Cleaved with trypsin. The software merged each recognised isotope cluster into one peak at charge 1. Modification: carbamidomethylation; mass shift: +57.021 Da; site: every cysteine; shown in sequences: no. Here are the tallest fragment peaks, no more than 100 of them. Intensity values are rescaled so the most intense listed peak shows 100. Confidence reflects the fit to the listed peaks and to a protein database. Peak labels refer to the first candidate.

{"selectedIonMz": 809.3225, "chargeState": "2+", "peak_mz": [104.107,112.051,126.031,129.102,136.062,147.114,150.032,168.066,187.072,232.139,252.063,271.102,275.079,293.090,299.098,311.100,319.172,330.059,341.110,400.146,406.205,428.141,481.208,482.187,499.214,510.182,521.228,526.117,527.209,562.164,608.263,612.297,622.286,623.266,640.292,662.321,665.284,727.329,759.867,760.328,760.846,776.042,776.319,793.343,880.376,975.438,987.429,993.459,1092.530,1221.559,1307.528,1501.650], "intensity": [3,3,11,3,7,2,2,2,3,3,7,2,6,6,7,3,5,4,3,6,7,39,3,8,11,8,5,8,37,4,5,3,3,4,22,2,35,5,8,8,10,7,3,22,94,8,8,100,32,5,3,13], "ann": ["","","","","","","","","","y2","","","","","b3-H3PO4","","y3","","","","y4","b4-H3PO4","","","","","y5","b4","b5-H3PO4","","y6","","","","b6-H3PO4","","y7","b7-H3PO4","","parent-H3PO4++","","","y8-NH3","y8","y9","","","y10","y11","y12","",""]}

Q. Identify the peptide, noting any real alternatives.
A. DS(ph)NEVLSQGSDSSGR
Assignment confidence: very strong, 99%

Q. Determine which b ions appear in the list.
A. b4.

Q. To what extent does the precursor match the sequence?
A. m/z (calc) = 809.3230; error = -0.7 ppm.